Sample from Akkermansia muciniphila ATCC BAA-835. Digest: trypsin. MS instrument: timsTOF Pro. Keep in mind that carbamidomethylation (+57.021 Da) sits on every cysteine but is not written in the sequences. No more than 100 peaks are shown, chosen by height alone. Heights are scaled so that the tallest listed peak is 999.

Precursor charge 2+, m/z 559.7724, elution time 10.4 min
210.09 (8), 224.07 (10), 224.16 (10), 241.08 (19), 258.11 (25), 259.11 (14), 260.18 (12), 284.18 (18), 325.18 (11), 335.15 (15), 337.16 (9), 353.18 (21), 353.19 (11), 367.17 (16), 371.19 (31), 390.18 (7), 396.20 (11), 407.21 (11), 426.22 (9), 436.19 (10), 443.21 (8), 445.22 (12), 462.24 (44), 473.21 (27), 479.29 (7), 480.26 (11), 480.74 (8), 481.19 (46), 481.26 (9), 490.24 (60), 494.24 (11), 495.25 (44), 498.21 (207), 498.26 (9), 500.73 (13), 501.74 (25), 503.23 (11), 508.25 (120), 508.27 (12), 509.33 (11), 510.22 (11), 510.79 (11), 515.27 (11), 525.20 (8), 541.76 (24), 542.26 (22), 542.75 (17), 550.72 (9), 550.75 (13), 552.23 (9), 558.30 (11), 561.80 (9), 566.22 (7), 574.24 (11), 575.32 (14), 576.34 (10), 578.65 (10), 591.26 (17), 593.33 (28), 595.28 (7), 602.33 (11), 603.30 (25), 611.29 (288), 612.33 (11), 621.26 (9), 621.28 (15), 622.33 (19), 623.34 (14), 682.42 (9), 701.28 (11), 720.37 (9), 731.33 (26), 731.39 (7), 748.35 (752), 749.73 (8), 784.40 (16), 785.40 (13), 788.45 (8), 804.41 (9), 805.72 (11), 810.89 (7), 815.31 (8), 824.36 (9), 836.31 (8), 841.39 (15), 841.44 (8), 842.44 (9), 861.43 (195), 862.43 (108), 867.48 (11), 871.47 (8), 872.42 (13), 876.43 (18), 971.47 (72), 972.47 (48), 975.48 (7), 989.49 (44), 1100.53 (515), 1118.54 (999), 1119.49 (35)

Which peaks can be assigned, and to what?
| m/z | ion |
|---|---|
| 241.08 | b2-NH3 |
| 258.11 | b2 |
| 335.15 | y2 |
| 353.18 | b3-H2O |
| 371.19 | b3 |
| 481.19 | y3-NH3 |
| 490.24 | b4-H2O |
| 495.25 | y7^2 |
| 498.21 | y3 |
| 508.25 | b4 |
| 574.24 | HIYC internal |
| 611.29 | y4 |
| 731.33 | y5-NH3 |
| 748.35 | y5 |
| 784.40 | b6 |
| 785.40 | b6 isotope |
| 861.43 | y6 |
| 862.43 | y6 isotope |
| 989.49 | y7 |
| 1118.54 | p |

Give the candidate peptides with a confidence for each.
EQIHIYCR - very high, 99%

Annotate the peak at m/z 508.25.
Peak m/z 508.25 -> b4: the first 4 residues (EQIH), charge 1+.